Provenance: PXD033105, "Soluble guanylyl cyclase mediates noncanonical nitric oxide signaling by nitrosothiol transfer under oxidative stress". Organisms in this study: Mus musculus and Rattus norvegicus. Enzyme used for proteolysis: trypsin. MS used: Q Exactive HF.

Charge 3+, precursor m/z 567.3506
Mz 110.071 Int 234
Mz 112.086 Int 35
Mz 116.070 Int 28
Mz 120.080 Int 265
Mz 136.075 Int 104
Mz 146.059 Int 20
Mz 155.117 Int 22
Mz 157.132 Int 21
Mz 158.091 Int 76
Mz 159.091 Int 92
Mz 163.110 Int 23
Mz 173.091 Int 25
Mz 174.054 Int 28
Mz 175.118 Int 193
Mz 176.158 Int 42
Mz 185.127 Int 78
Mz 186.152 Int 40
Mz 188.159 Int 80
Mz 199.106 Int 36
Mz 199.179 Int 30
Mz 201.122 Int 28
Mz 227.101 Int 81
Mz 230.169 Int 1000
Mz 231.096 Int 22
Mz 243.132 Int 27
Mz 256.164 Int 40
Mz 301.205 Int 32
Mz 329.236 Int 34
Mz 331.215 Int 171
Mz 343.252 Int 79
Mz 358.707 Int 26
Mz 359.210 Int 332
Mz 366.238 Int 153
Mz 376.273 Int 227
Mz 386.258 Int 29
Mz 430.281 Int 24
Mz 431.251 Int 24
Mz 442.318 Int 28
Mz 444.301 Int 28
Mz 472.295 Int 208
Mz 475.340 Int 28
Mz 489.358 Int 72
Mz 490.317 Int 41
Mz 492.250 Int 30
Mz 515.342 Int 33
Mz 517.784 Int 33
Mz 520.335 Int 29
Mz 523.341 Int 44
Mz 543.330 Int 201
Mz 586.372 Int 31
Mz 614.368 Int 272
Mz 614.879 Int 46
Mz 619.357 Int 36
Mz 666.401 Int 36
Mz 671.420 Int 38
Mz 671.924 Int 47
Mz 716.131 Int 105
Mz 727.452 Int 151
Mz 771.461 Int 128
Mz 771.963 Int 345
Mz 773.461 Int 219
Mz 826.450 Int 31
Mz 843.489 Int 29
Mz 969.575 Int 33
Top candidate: (tmt)-ELAALLEAQK(tmt)R
Match probability: 0.99
Modifications: a TMT 6/10/11-plex tag on the N-terminus and a TMT 6/10/11-plex tag on K10 | Precursor mass error: -5.8 ppm | Explained intensity: 50% | Cleavages seen: 7 of 10 | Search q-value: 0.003 | Stretches of unproven order: L6-E7, A8-K10
Assigned peaks: y1 at 175.12 | y4(2+) at 366.24 | y9(2+) at 614.88 | y10(2+) at 671.42 | b1 at 359.21 | b2 at 472.30 | b3 at 543.33 | b4 at 614.37 | b5 at 727.45 | b7 at 969.58 | y1-17 at 158.09 | y5-17 at 843.49 | a1 at 331.22 | a2 at 444.30 | a4 at 586.37 | int(LAA) at 256.16 | imm. R-17 at 112.09 | cleaved tag at 230.17 | y10(2+) isotope at 671.92